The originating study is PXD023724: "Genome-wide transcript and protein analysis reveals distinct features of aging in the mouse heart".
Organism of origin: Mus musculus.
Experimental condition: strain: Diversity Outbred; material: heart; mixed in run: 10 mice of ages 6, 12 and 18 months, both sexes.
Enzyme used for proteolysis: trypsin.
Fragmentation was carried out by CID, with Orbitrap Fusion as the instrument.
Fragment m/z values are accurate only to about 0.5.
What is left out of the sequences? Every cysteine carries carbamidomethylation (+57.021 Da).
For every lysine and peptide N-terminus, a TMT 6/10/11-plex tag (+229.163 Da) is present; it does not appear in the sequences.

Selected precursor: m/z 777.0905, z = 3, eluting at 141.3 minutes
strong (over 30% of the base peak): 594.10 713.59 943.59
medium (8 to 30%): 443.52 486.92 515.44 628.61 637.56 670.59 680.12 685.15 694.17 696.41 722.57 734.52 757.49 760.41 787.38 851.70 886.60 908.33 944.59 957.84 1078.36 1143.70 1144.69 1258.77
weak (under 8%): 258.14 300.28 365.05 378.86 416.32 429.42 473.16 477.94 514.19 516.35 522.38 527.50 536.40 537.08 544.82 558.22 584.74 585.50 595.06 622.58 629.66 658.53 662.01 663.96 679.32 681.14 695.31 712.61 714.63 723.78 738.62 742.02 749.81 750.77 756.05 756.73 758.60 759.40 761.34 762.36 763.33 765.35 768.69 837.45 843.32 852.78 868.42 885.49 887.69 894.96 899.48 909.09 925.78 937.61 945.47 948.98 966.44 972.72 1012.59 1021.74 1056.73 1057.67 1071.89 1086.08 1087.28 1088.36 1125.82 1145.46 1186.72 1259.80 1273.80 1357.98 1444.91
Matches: {"RQLEESVDSLGEELVQLR": "99%"}
Modified residues: only the fixed ones
Calculated mass: 2328.2488 Da
Mass error: +0.4 ppm
Intensity explained: 74%
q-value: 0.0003
Protein: Kinesin-1 heavy chain (Kif5b, Q61768)
Residues: 658-675
Observed mass: 2328.250 Da
Order taken from the database: R1-E4
Interpreted peaks:
  594.10 b8++
  713.59 b11-H2O++
  943.59 y8
  694.17 b10++
  628.61 y5 or b9-H2O++
  1143.70 y10
  637.56 b9++
  851.70 b13++
  908.33 b14++ or y16++
  722.57 b11++
  1144.69 y10 isotope
  944.59 y8 isotope
  685.15 b10-H2O++
  957.84 b15++
  787.38 y14++ or b12++
  757.49 y6
  486.92 b6++
  886.60 y7
  515.44 y4
  670.59 y12-H2O++
  1258.77 y11
  443.52 b5++
  1078.36 b17++
  536.40 b7++
  1021.74 b16++
  1259.80 y11 isotope
  1056.73 y9
  378.86 b4++
  416.32 y3
  1057.67 y9 isotope
  887.69 y7 isotope
  758.60 y6 isotope
  1273.80 b9
  1186.72 b8
  516.35 y4 isotope
  885.49 b5